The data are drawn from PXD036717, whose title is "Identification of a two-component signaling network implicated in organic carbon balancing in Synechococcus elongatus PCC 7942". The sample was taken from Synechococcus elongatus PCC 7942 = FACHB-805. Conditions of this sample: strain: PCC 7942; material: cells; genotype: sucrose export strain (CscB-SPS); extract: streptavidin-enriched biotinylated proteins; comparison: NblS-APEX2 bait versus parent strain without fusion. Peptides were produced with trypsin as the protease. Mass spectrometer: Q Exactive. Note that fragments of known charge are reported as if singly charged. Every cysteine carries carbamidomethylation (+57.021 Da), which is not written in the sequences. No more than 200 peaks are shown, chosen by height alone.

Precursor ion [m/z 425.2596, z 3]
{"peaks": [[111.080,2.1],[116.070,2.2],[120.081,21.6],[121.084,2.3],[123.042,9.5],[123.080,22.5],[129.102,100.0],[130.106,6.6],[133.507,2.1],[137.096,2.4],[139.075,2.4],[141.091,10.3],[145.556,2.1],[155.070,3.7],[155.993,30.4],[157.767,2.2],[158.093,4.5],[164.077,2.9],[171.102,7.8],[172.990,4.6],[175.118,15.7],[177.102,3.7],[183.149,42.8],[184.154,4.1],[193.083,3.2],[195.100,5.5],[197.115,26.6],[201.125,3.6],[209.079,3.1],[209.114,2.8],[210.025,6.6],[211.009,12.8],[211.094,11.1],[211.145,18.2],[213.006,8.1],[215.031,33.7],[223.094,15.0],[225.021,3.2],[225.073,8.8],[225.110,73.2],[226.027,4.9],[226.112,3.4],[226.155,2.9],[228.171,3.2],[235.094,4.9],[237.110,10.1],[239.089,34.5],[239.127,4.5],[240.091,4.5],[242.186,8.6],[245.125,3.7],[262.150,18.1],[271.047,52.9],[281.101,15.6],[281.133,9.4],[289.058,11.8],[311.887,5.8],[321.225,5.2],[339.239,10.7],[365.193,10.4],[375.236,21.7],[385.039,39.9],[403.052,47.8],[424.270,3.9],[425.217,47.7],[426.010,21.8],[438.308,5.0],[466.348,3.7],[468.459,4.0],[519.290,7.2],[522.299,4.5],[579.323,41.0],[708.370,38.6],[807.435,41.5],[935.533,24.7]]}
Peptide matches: {"KPLKVEGFLSR": "99%"}
Modified residues: none | Molecular formula: C59H100N16O15 | Monoisotopic mass: 1272.7554 Da | Precursor error: +1.2 ppm | Bonds covered: 9 of 10 | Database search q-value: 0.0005 | Observed mass: 1272.757 Da
Ions assigned: 175.118 is y1, 262.150 is y2, 375.236 is y3, 522.299 is y4, 579.323 is y5, 708.370 is y6, 807.435 is y7, 935.533 is y8, 226.155 is b2, 339.239 is b3, 158.093 is y1-17, 245.125 is y2-17, 321.225 is b3-18, 438.308 is int PLKV, 120.081 is imm. F, 121.084 is imm. F isotope